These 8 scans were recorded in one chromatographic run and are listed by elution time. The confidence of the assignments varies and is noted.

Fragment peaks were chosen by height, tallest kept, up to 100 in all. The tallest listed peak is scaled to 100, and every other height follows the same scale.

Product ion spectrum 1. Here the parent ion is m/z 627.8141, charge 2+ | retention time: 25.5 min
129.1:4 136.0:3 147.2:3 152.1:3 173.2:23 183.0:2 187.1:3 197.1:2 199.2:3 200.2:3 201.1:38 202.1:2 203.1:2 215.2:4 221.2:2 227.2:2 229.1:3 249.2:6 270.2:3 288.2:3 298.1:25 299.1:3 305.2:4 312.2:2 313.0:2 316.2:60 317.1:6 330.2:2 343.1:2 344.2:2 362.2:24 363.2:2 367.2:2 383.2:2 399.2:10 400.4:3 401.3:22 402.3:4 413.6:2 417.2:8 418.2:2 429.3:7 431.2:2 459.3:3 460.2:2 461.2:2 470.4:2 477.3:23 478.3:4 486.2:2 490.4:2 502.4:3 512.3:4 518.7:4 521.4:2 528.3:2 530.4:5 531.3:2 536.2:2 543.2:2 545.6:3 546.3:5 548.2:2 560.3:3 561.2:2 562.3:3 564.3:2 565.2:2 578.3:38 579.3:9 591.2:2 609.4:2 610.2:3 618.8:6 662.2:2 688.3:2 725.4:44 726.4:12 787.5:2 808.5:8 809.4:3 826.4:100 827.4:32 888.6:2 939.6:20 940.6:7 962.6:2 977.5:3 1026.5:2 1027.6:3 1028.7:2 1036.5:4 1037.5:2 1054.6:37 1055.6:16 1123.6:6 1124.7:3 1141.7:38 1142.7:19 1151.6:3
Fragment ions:
129.1	y1-H2O
147.2	y1
173.2	a2
201.1	b2
298.1	b3-H2O
305.2	y3
316.2	b3
344.2	y4-H2O
362.2	y4
363.2	y4 iso1
401.3	a4
429.3	b4
459.3	y5-H2O
470.4	y9 2+
477.3	y5
478.3	y5 iso1
502.4	a5
512.3	b5-H2O
530.4	b5
531.3	b5 iso1
560.3	y6-H2O
578.3	y6
579.3	y6 iso1
725.4	y7
726.4	y7 iso1
808.5	y8-H2O
826.4	y8
827.4	y8 iso1
939.6	y9
940.6	y9 iso1
1036.5	y10-H2O
1054.6	y10
1055.6	y10 iso1
1123.6	y11-H2O
1124.7	y11-H2O iso1
1141.7	y11
1142.7	y11 iso1
Top hit: ISDITFTN[Deamidated]GSAK (near certain, 99%)
Share of listed intensity explained: 79%
Bonds covered: 10 of 11
Residues whose order the peaks leave open: S10-A11

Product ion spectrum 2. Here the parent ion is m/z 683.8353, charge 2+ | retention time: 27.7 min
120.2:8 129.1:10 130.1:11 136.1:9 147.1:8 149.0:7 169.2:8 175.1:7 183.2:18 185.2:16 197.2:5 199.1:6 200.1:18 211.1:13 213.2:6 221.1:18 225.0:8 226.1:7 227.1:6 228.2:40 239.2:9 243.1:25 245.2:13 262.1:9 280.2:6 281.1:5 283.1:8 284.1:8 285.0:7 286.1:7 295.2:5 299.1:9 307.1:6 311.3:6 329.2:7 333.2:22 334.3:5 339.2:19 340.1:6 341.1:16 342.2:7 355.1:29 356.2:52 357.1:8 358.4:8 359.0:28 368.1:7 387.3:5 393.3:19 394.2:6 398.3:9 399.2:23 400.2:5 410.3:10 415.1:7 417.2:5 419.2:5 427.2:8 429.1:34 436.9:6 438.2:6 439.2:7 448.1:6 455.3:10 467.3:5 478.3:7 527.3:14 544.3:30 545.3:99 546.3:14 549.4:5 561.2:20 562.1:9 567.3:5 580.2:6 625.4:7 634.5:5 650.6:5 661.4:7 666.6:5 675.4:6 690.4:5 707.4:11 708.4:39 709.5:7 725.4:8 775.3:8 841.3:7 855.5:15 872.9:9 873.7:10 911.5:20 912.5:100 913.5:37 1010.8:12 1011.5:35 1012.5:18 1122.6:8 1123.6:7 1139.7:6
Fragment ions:
120.2	imm F
129.1	y1-H2O
130.1	y1-NH3
136.1	imm Y
147.1	y1
200.1	a2
211.1	b2-NH3
228.2	b2
245.2	y2-NH3
262.1	y2
333.2	y3
339.2	b3-NH3
356.2	b3
357.1	b3 iso1
427.2	a4
438.2	b4-NH3
455.3	b4
527.3	y5-H2O
545.3	y5
546.3	y5 iso1
690.4	y6-H2O
708.4	y6
709.5	y6 iso1
855.5	y7
912.5	y8
913.5	y8 iso1
1011.5	y9
1012.5	y9 iso1
1122.6	y10-NH3
1123.6	y10-NH3 iso1
1139.7	y10
Top hit: LNQVGFYPN[Deamidated]ADK (near certain, 98%)
Share of listed intensity explained: 50%
Bonds covered: 9 of 11
Residues whose order the peaks leave open: L1-N2, P8-N9

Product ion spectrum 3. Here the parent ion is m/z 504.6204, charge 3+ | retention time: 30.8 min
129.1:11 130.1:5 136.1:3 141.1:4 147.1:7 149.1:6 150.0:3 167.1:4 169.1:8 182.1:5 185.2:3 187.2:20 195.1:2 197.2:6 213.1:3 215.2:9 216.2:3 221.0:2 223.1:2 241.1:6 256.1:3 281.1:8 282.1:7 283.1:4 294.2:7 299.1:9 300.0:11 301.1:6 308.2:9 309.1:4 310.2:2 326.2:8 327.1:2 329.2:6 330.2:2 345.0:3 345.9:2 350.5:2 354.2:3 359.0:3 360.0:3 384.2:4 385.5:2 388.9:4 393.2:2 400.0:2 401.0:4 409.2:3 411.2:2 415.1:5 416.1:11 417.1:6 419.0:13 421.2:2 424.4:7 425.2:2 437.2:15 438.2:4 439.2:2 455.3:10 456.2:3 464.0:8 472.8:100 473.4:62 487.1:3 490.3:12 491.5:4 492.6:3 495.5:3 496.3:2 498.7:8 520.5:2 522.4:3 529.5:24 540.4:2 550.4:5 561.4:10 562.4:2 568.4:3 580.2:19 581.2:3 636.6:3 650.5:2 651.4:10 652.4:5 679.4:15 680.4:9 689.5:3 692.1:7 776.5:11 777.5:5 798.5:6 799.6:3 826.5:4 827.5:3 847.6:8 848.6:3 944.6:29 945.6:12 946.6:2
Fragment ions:
129.1	y1-H2O
147.1	y1
223.1	b2-H2O
241.1	b2
294.2	y2
354.2	b3
437.2	b4-H2O
438.2	b4-H2O iso1
455.3	b4
456.2	b4 iso1
472.8	y9 2+
490.3	y4
491.5	y4 iso1
498.7	precursor-H2O 3+
529.5	y10 2+
550.4	b5-H2O
561.4	y5
562.4	y5 iso1
568.4	b5
580.2	y11 2+
689.5	y6
776.5	y7
777.5	y7 iso1
847.6	y8
848.6	y8 iso1
944.6	y9
945.6	y9 iso1
Top hit: E[Dehydrated]EITIPASKAPVFK (likely, 65%); alternatively EE[Dehydrated]ITIPASKAPVFK (long shot, 20%)
The site of the modification is ambiguous.

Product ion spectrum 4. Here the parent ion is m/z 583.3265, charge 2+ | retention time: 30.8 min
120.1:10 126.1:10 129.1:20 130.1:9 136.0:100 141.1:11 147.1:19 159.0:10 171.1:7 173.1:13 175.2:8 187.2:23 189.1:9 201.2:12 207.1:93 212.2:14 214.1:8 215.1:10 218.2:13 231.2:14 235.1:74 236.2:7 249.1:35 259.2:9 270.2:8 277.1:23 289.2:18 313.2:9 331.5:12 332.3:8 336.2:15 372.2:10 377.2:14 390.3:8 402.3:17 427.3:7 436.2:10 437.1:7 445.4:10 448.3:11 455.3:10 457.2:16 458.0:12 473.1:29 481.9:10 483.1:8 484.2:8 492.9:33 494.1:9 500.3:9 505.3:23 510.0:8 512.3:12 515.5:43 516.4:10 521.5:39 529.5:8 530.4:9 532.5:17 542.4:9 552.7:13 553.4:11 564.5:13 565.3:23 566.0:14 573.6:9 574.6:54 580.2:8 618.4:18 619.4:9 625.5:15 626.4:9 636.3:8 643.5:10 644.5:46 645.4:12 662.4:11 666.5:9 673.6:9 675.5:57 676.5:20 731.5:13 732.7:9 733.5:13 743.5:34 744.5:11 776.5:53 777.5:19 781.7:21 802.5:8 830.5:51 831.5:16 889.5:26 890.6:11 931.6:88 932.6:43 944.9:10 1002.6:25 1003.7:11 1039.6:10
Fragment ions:
147.1	y1
201.2	y2-NH3
207.1	a2
218.2	y2
235.1	b2
289.2	y3
336.2	b3
402.3	y4
515.5	y5
516.4	y5 iso1
574.6	precursor-H2O 2+
644.5	y6
645.4	y6 iso1
743.5	y7
744.5	y7 iso1
830.5	y8
831.5	y8 iso1
931.6	y9
932.6	y9 iso1
1002.6	y10
1003.7	y10 iso1
Top hit: YATSVELLAAK (near certain, 99%)
Share of listed intensity explained: 37%
Bonds covered: 10 of 10
Residues whose order the peaks leave open: none

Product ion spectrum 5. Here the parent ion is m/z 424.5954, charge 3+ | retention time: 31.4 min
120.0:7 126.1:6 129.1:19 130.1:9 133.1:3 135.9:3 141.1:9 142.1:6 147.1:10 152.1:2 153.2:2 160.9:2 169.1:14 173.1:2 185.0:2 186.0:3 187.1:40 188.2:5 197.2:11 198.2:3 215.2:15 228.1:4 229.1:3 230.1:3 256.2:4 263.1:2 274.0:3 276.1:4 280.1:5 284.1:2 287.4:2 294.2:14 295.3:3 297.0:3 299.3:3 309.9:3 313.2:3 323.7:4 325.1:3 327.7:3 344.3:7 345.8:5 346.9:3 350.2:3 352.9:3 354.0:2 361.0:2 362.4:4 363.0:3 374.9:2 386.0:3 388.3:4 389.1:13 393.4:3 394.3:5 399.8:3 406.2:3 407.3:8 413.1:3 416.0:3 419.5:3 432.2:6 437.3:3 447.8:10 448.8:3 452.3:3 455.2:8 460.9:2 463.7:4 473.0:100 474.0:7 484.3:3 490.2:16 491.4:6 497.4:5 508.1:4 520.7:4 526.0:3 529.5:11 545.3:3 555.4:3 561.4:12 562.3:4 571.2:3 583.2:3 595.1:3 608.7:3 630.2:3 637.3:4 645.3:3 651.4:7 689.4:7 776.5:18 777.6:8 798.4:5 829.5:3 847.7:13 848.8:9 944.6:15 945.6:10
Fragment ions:
129.1	y1-H2O
147.1	y1
187.1	a2
197.2	b2-H2O or y3 2+
215.2	b2
294.2	y2
389.1	y7 2+
393.4	y3
407.3	b4-H2O
473.0	y9 2+
490.2	y4 or b10 2+
529.5	y10 2+
561.4	y5
562.3	y5 iso1
689.4	y6
776.5	y7
777.6	y7 iso1
847.7	y8
848.8	y8 iso1
944.6	y9
945.6	y9 iso1
Top hit: ITIPASKAPVFK (near certain, 99%)
Share of listed intensity explained: 53%
Bonds covered: 9 of 11
Residues whose order the peaks leave open: I1-T2, A8-P9

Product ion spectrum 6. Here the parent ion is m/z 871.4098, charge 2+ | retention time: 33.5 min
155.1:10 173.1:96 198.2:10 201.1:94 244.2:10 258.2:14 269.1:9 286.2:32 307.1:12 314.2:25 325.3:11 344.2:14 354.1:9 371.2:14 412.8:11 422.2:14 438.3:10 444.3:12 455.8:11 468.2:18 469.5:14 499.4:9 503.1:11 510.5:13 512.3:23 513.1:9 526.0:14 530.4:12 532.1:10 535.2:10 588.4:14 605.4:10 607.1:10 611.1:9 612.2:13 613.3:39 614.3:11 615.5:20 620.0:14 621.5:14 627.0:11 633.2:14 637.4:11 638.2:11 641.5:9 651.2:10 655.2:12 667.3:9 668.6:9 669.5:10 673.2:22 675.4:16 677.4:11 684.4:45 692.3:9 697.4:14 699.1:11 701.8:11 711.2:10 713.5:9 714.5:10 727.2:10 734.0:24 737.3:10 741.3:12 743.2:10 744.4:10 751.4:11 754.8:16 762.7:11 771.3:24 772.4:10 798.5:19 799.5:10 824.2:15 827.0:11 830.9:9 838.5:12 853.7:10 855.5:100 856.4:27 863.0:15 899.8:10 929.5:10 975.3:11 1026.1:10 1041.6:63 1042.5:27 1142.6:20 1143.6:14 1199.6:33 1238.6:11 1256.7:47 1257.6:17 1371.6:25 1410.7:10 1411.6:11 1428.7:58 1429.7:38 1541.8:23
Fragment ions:
173.1	a2
201.1	b2
244.2	y2-NH3
286.2	a3
314.2	b3
371.2	b4
468.2	b5-H2O
512.3	y5-H2O or y10-H2O 2+
530.4	y5
613.3	y6
614.3	y6 iso1
667.3	y7-NH3
684.4	y7
798.5	y8
799.5	y8 iso1
855.5	y9
856.4	y9 iso1
1041.6	y10
1042.5	y10 iso1
1142.6	y11
1143.6	y11 iso1
1199.6	y12
1238.6	y13-H2O
1256.7	y13
1257.6	y13 iso1
1371.6	y14
1411.6	y15-NH3
1428.7	y15
1429.7	y15 iso1
1541.8	y16
Top hit: SILGDGGTWGNAT[Dehydrated]DGPNK (toss-up, 45%); alternatively SILGDGGTWGNATD[Dehydrated]GPNK (toss-up, 40%); alternatively something unlisted (long shot, 15%)
The site of the modification is ambiguous.

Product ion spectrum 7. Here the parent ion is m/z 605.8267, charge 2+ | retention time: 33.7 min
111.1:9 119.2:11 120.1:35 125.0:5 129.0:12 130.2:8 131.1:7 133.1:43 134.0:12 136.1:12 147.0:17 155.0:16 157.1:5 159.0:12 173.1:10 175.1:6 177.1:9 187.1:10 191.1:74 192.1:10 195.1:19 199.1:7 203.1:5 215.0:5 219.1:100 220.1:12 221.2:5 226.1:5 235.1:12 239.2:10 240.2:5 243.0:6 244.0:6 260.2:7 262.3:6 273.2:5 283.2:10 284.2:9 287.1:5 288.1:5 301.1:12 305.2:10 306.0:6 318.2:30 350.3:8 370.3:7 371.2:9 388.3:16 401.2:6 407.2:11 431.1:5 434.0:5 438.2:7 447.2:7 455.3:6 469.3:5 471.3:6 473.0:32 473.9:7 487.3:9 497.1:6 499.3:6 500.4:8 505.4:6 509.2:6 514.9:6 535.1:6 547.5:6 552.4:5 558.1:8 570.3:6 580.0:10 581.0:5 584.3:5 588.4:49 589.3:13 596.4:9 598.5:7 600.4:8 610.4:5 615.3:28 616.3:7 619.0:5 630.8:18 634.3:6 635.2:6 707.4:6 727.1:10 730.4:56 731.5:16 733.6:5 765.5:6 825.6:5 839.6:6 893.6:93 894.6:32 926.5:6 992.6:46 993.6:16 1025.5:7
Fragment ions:
120.1	imm F
129.0	y1-H2O
136.1	imm Y
147.0	y1
191.1	a2
219.1	b2
260.2	y2
318.2	b3
370.3	y3-H2O
371.2	y3-NH3
388.3	y3
447.2	y7 2+
469.3	y4-H2O
487.3	y4
570.3	y9 2+
598.5	y5-NH3
615.3	y5
616.3	y5 iso1
730.4	y6
731.5	y6 iso1
893.6	y7
894.6	y7 iso1
992.6	y8
993.6	y8 iso1
Top hit: AFVYDQVQIK (near certain, 99%)
Share of listed intensity explained: 49%
Bonds covered: 9 of 9
Residues whose order the peaks leave open: none

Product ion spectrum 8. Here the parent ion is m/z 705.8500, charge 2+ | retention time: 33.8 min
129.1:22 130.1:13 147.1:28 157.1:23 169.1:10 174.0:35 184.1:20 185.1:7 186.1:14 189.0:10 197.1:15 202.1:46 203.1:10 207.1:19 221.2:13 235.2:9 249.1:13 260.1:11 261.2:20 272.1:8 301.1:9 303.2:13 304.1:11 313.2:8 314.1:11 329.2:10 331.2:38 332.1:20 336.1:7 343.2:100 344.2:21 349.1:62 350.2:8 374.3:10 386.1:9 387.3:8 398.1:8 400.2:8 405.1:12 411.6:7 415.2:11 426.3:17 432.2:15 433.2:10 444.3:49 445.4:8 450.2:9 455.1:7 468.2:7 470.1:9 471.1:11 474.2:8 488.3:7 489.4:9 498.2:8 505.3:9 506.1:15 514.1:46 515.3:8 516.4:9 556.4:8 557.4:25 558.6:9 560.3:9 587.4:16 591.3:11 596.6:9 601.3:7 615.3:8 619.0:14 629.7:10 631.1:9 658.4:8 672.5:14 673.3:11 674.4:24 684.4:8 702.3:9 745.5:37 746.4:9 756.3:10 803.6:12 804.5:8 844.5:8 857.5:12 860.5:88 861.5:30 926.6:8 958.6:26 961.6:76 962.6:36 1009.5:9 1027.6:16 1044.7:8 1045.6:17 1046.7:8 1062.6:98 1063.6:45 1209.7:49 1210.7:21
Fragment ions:
129.1	y1-H2O
147.1	y1
174.0	a2
184.1	b2-H2O
202.1	b2
331.2	b3-H2O
343.2	y3
349.1	b3
350.2	b3 iso1
426.3	y4-H2O
432.2	b4-H2O
444.3	y4
445.4	y4 iso1
450.2	b4
557.4	y5
591.3	b6-NH3
672.5	y6
860.5	y8
861.5	y8 iso1
961.6	y9
962.6	y9 iso1
1062.6	y10
1063.6	y10 iso1
1209.7	y11
1210.7	y11 iso1
Top hit: NSFTTGMN[Deamidated]ITPVK (near certain, 98%)
Share of listed intensity explained: 52%
Bonds covered: 9 of 12
Residues whose order the peaks leave open: N1-S2, G6-M7, P11-V12

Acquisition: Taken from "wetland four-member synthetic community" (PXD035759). Recorded for this sample: organism: Ruminiclostridium cellulolyticum + Desulfovibrio vulgaris + Methanospirillum hungatei + Methanosaeta concilii; strain: H10 + Hildenborough + JF-1 + GP6; material: cells (quad-culture cell pellet); medium: modified VM medium with 10 g/L cellulose. Peptides were generated by digestion with trypsin. Spectra from LTQ Orbitrap Elite, fragmentation method HCD. The fragment scans are low resolution (about ±0.5 m/z).